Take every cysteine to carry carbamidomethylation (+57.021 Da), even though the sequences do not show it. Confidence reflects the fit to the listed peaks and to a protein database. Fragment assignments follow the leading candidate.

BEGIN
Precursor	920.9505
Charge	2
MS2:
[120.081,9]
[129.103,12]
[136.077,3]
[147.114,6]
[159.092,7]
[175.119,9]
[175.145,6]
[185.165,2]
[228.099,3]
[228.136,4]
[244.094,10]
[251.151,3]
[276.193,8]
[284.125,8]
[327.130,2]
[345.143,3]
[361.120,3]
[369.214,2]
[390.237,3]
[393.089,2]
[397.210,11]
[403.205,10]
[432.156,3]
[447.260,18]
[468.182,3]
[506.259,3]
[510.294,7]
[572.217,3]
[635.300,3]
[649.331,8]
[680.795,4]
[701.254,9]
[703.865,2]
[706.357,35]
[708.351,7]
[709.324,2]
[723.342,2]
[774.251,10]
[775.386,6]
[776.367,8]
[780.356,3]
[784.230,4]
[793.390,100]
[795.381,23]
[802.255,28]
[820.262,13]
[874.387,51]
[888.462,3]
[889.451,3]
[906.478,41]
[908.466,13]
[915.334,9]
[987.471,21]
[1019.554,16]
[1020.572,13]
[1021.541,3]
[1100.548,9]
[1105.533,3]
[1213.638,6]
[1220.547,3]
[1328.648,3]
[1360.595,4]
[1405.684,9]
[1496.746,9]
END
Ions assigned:
- y1, 175.119
- b2, 244.094
- internal-PAD, 284.125
- b3-H2O, 327.130
- b3, 345.143
- internal-PADL, 397.210
- y4, 403.205
- internal-VCDG, 432.156
- internal-PADLI, 510.294
- b7-H2O, 723.342
- y8, 874.387
- y9, 987.471
- y10, 1100.548
- y11, 1213.638
- y12, 1328.648
- y14, 1496.746
Peptide candidates: {"DQTPADLIIPVCDGGNR": "confident"}
Modified residues: only the fixed ones
Formula: C76H125N23O28S
Monoisotopic mass: 1839.8785 Da
Mass error: +4.3 ppm
Explained intensity: 26%
Residues the ladder does not order: D1-Q2, P4-A5, P10-D13, G14-N16

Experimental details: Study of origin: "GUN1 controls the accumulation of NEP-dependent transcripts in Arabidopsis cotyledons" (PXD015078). Biological source: Arabidopsis thaliana. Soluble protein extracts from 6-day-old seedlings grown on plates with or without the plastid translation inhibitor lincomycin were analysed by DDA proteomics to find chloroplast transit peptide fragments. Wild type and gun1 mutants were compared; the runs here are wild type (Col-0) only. The sample: strain: Col-0; genotype: wild type; material: seedlings (cotyledons); treatment: lincomycin; time: 6 days after sowing; extract: soluble protein fraction. The peptides come from proteins digested with trypsin. Instrument used: Q Exactive.